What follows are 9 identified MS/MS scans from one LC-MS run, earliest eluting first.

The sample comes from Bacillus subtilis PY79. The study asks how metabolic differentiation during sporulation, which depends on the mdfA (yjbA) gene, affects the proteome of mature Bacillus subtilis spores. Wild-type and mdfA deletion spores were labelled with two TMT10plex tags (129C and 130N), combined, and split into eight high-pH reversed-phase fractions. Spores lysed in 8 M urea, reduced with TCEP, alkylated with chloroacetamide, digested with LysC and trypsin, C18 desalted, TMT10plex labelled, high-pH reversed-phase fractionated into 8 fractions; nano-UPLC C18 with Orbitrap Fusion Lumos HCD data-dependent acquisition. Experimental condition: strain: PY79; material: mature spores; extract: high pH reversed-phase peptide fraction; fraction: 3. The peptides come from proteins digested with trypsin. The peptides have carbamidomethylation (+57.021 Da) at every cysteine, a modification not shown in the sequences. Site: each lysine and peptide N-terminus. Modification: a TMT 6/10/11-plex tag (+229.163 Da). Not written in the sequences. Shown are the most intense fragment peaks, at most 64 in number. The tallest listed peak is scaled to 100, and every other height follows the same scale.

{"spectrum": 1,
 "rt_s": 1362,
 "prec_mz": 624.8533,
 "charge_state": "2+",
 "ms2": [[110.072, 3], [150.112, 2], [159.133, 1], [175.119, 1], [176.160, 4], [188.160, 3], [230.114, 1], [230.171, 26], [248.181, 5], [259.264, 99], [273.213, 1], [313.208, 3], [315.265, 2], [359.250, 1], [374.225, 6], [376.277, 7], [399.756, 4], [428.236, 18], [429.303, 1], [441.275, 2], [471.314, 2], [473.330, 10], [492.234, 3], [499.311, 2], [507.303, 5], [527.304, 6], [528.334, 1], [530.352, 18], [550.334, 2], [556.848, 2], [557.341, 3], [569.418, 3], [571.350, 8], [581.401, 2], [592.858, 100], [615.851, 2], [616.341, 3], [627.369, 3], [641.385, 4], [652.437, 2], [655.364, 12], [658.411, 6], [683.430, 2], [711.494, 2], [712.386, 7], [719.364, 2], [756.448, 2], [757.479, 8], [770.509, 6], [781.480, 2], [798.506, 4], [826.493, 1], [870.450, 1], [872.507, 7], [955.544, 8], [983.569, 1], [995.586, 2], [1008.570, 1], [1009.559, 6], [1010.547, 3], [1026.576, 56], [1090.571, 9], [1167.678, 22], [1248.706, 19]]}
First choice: M[+15.9949]N[+0.9840]VQGPK, 95%
Modified residues: oxidation on M1 and deamidation on N2
Molecular formula: C48[13C]8H95N11[15N]2O16S
Monoisotopic mass: 1247.6950 Da
Backbone bonds with an ion: 6 of 6
Fragment assignments: y1 +K at 376.277 | y2 +P at 473.330 | y3 +G at 530.352 | y4 +Q at 658.411 | y5 +V at 757.479 | y6 +N[+0.9840] at 872.507 | b2 +M[+15.9949]N[+0.9840] at 492.234 | b4 +VQ at 719.364 | y1-NH3 at 359.250 | y4-NH3 at 641.385 | b2-CH4SO at 428.236 | b3-CH4SO at 527.304 | b4-CH4SO at 655.364 | b5-CH4SO at 712.386 | p-CH4SO 2+ at 592.858 | p-H2O 2+ at 615.851 | p-NH3 2+ at 616.341 | p at 1248.706 | tag ion at 230.171

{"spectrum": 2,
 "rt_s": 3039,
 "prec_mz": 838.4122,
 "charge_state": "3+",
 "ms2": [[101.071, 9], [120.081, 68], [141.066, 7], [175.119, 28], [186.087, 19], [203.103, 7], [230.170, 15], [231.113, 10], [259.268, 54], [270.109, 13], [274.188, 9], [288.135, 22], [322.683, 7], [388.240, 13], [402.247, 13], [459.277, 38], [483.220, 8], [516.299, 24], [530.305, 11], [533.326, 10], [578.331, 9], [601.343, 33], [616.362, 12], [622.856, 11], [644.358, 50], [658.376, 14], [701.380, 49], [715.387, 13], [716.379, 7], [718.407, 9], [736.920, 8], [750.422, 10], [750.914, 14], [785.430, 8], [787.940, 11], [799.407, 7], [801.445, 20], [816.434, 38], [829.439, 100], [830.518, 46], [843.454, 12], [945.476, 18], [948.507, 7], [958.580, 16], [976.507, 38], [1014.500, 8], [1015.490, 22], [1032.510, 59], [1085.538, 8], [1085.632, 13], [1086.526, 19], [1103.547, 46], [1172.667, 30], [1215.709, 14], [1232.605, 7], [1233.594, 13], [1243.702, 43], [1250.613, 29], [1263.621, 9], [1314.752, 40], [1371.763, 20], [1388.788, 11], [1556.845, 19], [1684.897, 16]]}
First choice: SAAGQGQFGTEFASETNAQQVR, 99%
Modified residues: only the fixed ones
Molecular formula: C103[13C]4H166N31[15N]O38
Monoisotopic mass: 2512.2145 Da
Backbone bonds with an ion: 18 of 21
Specificity: one end was not made by the enzyme
Fragment assignments: y1 +R at 175.119 | y2 +V at 274.188 | y3 +Q at 402.247 | y4 +Q at 530.305 | y5 +A at 601.343 | y6 +N at 715.387 | y7 +T at 816.434 | y8 +E at 945.476 | y9 +S at 1032.510 | y10 +A at 1103.547 | y11 +F at 1250.613 | b2 +SA at 388.240 | b3 +A at 459.277 | b4 +G at 516.299 | b5 +Q at 644.358 | b6 +G at 701.380 | b7 +Q at 829.439 | b8 +F at 976.507 | b11 +GTE at 1263.621 | y7-NH3 at 799.407 | y9-H2O at 1014.500 | y9-NH3 at 1015.490 | y10-H2O at 1085.538 | y10-NH3 at 1086.526 | y11-H2O at 1232.605 | y11-NH3 at 1233.594 | a5 at 616.362 | a7 at 801.445 | a8 at 948.507 | GQ internal at 186.087 | Q immonium at 101.071 | F immonium at 120.081 | tag ion at 230.170

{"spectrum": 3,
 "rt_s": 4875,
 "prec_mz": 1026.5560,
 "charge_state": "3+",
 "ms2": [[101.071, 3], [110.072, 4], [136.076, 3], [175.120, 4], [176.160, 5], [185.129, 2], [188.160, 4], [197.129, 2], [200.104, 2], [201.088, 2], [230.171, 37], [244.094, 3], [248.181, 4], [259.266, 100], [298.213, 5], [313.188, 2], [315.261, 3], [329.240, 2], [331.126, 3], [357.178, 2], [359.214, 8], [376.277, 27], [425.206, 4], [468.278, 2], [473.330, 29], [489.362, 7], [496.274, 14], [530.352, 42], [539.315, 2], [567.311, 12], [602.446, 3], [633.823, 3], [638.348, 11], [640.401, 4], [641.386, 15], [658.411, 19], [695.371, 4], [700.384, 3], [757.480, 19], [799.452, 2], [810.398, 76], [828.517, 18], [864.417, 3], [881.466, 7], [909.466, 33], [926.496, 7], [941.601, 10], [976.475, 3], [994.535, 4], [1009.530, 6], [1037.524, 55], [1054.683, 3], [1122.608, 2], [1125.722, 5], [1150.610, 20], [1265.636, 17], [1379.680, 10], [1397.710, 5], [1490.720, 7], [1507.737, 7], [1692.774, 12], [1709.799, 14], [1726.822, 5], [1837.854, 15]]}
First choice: EHAAGDVQIDNQSDQIALLAVQGPK selected as M+2, 98%
Modified residues: only the fixed ones
Molecular formula: C127[13C]8H221N35[15N]2O44
Monoisotopic mass: 3074.6402 Da
Backbone bonds with an ion: 23 of 24
Fragment assignments: y1 +K at 376.277 | y2 +P at 473.330 | y3 +G at 530.352 | y4 +Q at 658.411 | y5 +V at 757.480 | y6 +A at 828.517 | y7 +L at 941.601 | y8 +L at 1054.683 | y9 +A at 1125.722 | b1 +E at 359.214 | b2 +H at 496.274 | b3 +A at 567.311 | b4 +A at 638.348 | b5 +G at 695.371 | b6 +D at 810.398 | b7 +V at 909.466 | b8 +Q at 1037.524 | b9 +I at 1150.610 | b10 +D at 1265.636 | b11 +N at 1379.680 | b12 +Q at 1507.737 | b14 +SD at 1709.799 | b15 +Q at 1837.854 | y4-H2O at 640.401 | y4-NH3 at 641.386 | b12-NH3 at 1490.720 | b14-NH3 at 1692.774 | a2 at 468.278 | a3 at 539.315 | a7 at 881.466 | a8 at 1009.530 | a9 at 1122.608 | IA internal at 185.129 | AAG internal at 200.104 | DQ internal at 244.094 | IAL internal at 298.213 | QIA internal at 313.188 | QSD internal at 331.126 | QID internal at 357.178 | Q immonium at 101.071 | H immonium at 110.072 | tag ion at 230.171

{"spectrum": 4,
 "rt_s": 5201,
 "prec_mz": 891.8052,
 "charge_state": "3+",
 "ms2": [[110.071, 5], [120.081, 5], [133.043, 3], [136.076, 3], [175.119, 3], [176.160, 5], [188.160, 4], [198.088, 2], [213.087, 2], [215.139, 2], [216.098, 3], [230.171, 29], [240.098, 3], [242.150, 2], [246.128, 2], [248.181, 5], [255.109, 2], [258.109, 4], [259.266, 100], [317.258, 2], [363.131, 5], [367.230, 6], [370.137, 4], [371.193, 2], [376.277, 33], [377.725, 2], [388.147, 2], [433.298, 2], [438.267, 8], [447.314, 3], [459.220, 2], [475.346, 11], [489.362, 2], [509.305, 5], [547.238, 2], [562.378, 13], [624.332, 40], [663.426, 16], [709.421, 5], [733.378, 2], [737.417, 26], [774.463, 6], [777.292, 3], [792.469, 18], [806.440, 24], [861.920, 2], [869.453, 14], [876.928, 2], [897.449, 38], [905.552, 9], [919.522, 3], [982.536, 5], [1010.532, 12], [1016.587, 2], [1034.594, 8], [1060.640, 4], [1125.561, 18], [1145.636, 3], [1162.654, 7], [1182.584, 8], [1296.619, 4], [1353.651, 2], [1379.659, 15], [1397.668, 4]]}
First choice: HAADLCIN[+0.9840]GNTIQEIETSVK selected as M+1, 90%
Modified residues: deamidation on N8
Molecular formula: C108[13C]8H192N28[15N]2O39S
Monoisotopic mass: 2671.3893 Da
Backbone bonds with an ion: 19 of 19
Fragment assignments: y1 +K at 376.277 | y2 +V at 475.346 | y3 +S at 562.378 | y4 +T at 663.426 | y5 +E at 792.469 | y6 +I at 905.552 | y7 +E at 1034.594 | y8 +Q at 1162.654 | b1 +H at 367.230 | b2 +A at 438.267 | b3 +A at 509.305 | b4 +D at 624.332 | b5 +L at 737.417 | b6 +C at 897.449 | b7 +I at 1010.532 | b8 +N[+0.9840] at 1125.561 | b9 +G at 1182.584 | b10 +N at 1296.619 | b11 +T at 1397.668 | y5-H2O at 774.463 | y7-H2O at 1016.587 | y8-NH3 at 1145.636 | b11-H2O at 1379.659 | a5 at 709.421 | a6 at 869.453 | a7 at 982.536 | NT-H2O internal at 198.088 | TI internal at 215.139 | NT internal at 216.098 | QE-H2O internal at 240.098 | IQ internal at 242.150 | QE internal at 258.109 | IQE internal at 371.193 | N[+0.9840]GNT internal at 388.147 | H immonium at 110.071 | C(cam) immonium at 133.043 | tag ion at 230.171

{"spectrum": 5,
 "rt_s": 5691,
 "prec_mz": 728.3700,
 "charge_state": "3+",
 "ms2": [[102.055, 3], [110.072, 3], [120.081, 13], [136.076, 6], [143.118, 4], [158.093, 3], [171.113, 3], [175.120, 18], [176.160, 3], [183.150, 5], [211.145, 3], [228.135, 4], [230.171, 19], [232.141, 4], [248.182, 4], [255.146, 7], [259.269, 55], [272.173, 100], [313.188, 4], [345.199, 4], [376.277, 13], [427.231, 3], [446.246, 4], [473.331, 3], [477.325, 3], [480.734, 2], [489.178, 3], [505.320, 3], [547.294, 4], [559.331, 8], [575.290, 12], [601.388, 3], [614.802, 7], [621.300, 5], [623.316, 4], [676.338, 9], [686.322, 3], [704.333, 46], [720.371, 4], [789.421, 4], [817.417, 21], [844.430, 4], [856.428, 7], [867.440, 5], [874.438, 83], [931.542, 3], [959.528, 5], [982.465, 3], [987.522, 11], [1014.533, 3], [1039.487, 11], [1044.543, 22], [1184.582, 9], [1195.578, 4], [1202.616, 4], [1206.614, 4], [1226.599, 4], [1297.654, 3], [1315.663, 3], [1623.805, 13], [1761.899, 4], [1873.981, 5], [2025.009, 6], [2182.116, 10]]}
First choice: DTEELGIGVGDFVSFDPR selected as M+1, 99%
Modified residues: only the fixed ones
Molecular formula: C94[13C]4H149N22[15N]O33
Monoisotopic mass: 2181.0793 Da
Backbone bonds with an ion: 15 of 17
Fragment assignments: y1 +R at 175.120 | y2 +P at 272.173 | y5 +SFD at 621.300 | y6 +V at 720.371 | y7 +F at 867.440 | y8 +D at 982.465 | y9 +G at 1039.487 | y11 +GV at 1195.578 | b1 +D at 345.199 | b2 +T at 446.246 | b3 +E at 575.290 | b4 +E at 704.333 | b5 +L at 817.417 | b6 +G at 874.438 | b7 +I at 987.522 | b8 +G at 1044.543 | b11 +VGD at 1315.663 | y1-NH3 at 158.093 | y2-NH3 at 255.146 | b4-H2O at 686.322 | b6-H2O at 856.428 | b11-H2O at 1297.654 | a3 at 547.294 | a4 at 676.338 | a5 at 789.421 | a7 at 959.528 | LG-CO internal at 143.118 | LG internal at 171.113 | GIG internal at 228.135 | E immonium at 102.055 | F immonium at 120.081 | tag ion at 230.171

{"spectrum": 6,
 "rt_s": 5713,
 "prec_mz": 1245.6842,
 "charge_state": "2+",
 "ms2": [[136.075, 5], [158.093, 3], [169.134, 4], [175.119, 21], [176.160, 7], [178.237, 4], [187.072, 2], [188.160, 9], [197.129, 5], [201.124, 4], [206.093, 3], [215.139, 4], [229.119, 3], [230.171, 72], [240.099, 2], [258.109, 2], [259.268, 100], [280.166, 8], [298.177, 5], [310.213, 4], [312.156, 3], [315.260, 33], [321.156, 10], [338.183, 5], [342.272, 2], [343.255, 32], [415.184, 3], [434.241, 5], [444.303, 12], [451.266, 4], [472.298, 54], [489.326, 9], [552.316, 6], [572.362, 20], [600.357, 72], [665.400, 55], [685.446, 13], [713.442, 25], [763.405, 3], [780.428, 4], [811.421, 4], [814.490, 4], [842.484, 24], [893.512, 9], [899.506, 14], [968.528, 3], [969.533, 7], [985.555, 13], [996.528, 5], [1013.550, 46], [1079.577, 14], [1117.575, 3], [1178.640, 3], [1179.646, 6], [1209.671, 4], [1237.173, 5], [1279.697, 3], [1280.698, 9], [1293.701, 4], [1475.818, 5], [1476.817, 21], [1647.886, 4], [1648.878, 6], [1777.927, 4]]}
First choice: IEQIEGNPVTVGEIDITLYR selected as M+2, 99%
Modified residues: only the fixed ones
Molecular formula: C108[13C]4H183N26[15N]O36
Monoisotopic mass: 2487.3424 Da
Backbone bonds with an ion: 17 of 19
Fragment assignments: y1 +R at 175.119 | y2 +Y at 338.183 | y3 +L at 451.266 | y4 +T at 552.316 | y5 +I at 665.400 | y6 +D at 780.428 | y7 +I at 893.512 | y9 +GE at 1079.577 | y10 +V at 1178.640 | y11 +T at 1279.697 | y13 +PV at 1475.818 | b1 +I at 343.255 | b2 +E at 472.298 | b3 +Q at 600.357 | b4 +I at 713.442 | b5 +E at 842.484 | b6 +G at 899.506 | b7 +N at 1013.550 | b9 +PV at 1209.671 | y1-NH3 at 158.093 | y2-NH3 at 321.156 | y3-NH3 at 434.241 | y6-NH3 at 763.405 | b7-NH3 at 996.528 | b10-NH3 at 1293.701 | a1 at 315.260 | a2 at 444.303 | a3 at 572.362 | a4 at 685.446 | a5 at 814.490 | a7 at 985.555 | PV-CO internal at 169.134 | EG internal at 187.072 | PV internal at 197.129 | VT internal at 201.124 | IT internal at 215.139 | ID internal at 229.119 | EQ-H2O internal at 240.099 | EQ internal at 258.109 | PVT-H2O internal at 280.166 | PVT internal at 298.177 | GEID internal at 415.184 | Y immonium at 136.075 | tag ion at 230.171 | y10 M+1 at 1179.646 | y11 M+1 at 1280.698 | y13 M+1 at 1476.817

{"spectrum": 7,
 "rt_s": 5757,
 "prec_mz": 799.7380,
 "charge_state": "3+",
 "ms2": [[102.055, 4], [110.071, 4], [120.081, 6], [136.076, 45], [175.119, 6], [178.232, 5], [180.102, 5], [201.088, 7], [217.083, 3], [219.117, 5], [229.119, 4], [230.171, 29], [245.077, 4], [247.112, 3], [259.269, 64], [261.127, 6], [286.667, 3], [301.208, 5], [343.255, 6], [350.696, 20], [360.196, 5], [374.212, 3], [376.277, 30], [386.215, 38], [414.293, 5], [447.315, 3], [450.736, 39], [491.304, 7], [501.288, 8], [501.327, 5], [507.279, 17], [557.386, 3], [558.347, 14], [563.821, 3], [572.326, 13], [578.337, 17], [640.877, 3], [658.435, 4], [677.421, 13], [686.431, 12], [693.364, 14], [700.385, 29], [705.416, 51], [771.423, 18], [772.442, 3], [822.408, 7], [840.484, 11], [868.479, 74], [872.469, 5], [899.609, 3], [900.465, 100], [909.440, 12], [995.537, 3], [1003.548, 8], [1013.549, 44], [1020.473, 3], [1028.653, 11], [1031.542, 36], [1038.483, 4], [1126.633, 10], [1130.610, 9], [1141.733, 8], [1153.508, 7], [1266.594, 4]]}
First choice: ALSGFYYVLDESEDSDK selected as M+1, 99%
Modified residues: only the fixed ones
Molecular formula: C102[13C]8H164N20[15N]2O37
Monoisotopic mass: 2395.1837 Da
Backbone bonds with an ion: 16 of 16
Fragment assignments: y1 +K at 376.277 | y2 +D at 491.304 | y3 +S at 578.337 | y4 +D at 693.364 | y5 +E at 822.408 | y6 +S at 909.440 | y7 +E at 1038.483 | y8 +D at 1153.508 | y9 +L at 1266.594 | b1 +A at 301.208 | b2 +L at 414.293 | b3 +S at 501.327 | b4 +G at 558.347 | b5 +F at 705.416 | b6 +Y at 868.479 | b7 +Y at 1031.542 | b8 +V at 1130.610 | y7-H2O at 1020.473 | a5 at 677.421 | a6 at 840.484 | a7 at 1003.548 | ES internal at 217.083 | LD internal at 229.119 | DE internal at 245.077 | E immonium at 102.055 | F immonium at 120.081 | Y immonium at 136.076 | tag ion at 230.171

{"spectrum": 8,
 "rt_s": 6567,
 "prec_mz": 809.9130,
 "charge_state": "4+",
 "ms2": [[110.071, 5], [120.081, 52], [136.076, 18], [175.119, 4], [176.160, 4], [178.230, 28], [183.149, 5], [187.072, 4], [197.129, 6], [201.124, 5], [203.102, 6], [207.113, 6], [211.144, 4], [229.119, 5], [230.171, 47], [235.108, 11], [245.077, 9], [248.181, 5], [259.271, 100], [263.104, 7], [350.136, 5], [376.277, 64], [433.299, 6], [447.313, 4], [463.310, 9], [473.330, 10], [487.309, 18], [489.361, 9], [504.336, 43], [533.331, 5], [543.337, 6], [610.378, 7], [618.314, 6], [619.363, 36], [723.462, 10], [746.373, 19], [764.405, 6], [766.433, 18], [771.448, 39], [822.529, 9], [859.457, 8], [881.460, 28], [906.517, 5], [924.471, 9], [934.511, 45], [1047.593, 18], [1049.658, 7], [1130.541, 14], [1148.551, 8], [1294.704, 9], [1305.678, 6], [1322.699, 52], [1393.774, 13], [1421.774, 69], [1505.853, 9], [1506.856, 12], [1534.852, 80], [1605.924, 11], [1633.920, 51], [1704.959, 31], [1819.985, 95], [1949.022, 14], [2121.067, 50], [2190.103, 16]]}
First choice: FGVFEDRLEVIVADEGDSFDFDQK selected as M+1, 99%
Modified residues: only the fixed ones
Molecular formula: C141[13C]8H221N31[15N]2O47
Monoisotopic mass: 3234.6127 Da
Backbone bonds with an ion: 15 of 23
Fragment assignments: y1 +K at 376.277 | y2 +Q at 504.336 | y3 +D at 619.363 | y4 +F at 766.433 | y5 +D at 881.460 | b3 +FGV at 533.331 | b6 +FED at 924.471 | b9 +RLE at 1322.699 | b10 +V at 1421.774 | b11 +I at 1534.852 | b12 +V at 1633.920 | b13 +A at 1704.959 | b14 +D at 1819.985 | b15 +E at 1949.022 | b17 +GD at 2121.067 | y2-NH3 at 487.309 | b9-NH3 at 1305.678 | b18-H2O at 2190.103 | a9 at 1294.704 | a10 at 1393.774 | a11 at 1506.856 | a12 at 1605.924 | AD internal at 187.072 | EV-CO internal at 201.124 | SF-CO internal at 207.113 | EV internal at 229.119 | SF internal at 235.108 | ED internal at 245.077 | FD internal at 263.104 | DSF internal at 350.136 | F immonium at 120.081 | tag ion at 230.171

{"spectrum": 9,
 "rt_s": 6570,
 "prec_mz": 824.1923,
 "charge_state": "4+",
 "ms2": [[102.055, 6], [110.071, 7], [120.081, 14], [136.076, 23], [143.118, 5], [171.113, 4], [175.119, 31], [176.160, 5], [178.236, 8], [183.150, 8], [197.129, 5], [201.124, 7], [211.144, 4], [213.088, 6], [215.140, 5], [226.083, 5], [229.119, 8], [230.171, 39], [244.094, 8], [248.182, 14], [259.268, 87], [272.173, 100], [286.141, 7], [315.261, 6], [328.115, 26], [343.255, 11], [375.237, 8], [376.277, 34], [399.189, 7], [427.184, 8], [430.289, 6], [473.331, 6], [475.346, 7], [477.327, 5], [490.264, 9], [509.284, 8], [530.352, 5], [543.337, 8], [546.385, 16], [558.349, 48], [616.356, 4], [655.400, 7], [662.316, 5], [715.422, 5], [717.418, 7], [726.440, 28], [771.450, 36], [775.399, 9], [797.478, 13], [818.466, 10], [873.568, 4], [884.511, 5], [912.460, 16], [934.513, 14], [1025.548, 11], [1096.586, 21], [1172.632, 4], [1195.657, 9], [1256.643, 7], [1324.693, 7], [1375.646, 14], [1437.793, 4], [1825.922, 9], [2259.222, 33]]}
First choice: ISQPAASENEVGIDLTLEVALHLGDDTVR selected as M+2, 99%
Modified residues: only the fixed ones
Molecular formula: C139[13C]4H236N37[15N]O50
Monoisotopic mass: 3290.7197 Da
Backbone bonds with an ion: 19 of 28
Fragment assignments: y1 +R at 175.119 | y3 +TV at 375.237 | y4 +D at 490.264 | y6 +GD at 662.316 | y7 +L at 775.399 | y8 +H at 912.460 | y9 +L at 1025.548 | y10 +A at 1096.586 | y11 +V at 1195.657 | y12 +E at 1324.693 | y13 +L at 1437.793 | b1 +I at 343.255 | b2 +S at 430.289 | b3 +Q at 558.349 | b4 +P at 655.400 | b5 +A at 726.440 | b6 +A at 797.478 | b7 +S at 884.511 | b10 +ENE at 1256.643 | a1 at 315.261 | a3 at 530.352 | EVG internal at 286.141 | E immonium at 102.055 | H immonium at 110.071 | tag ion at 230.171